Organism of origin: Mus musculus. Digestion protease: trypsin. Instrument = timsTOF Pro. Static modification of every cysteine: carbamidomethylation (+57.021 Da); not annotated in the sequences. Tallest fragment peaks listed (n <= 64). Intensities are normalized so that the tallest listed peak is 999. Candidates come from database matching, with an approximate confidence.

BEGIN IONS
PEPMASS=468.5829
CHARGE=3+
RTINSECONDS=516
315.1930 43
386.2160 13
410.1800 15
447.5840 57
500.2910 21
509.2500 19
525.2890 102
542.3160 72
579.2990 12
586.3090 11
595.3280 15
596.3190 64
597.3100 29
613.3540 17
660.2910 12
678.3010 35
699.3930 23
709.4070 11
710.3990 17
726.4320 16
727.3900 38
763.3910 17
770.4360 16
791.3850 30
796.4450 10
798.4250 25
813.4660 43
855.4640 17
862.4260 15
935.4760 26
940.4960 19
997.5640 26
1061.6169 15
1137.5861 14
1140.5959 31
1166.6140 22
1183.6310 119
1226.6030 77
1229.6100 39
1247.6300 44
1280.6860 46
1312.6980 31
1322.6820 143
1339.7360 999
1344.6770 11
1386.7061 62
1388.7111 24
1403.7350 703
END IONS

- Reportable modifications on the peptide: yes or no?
  Yes. Mods: oxidation on M3.

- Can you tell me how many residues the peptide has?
  It has 11 residues.

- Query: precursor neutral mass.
  Mass (neutral) 1402.727 Da, computed as (m/z − 1.00728) × 3.

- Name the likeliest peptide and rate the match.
  RWM(ox)TSLAPNRR, 0.99

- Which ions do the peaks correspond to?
  315.1930 is a2, 525.2890 is y4-NH3, 542.3160 is y4, 596.3190 is y5-NH3, 613.3540 is y5, 660.2910 is b5-H2O, 678.3010 is b5, 709.4070 is y6-NH3, 726.4320 is y6, 727.3900 is b6-CH4SO, 763.3910 is a6, 791.3850 is b6, 796.4450 is y7-NH3, 798.4250 is b7-CH4SO, 813.4660 is y7, 862.4260 is b7, 1183.6310 is y10-CH4SO, 1229.6100 is b10, 1247.6300 is y10, 1403.7350 is prec

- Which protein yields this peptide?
  Ephexin-1 (Ngef, Q8CHT1), residues 591 to 601.

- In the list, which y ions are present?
  y4, y5, y6, y7 and y10.

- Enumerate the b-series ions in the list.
  b5, b6, b7 and b10.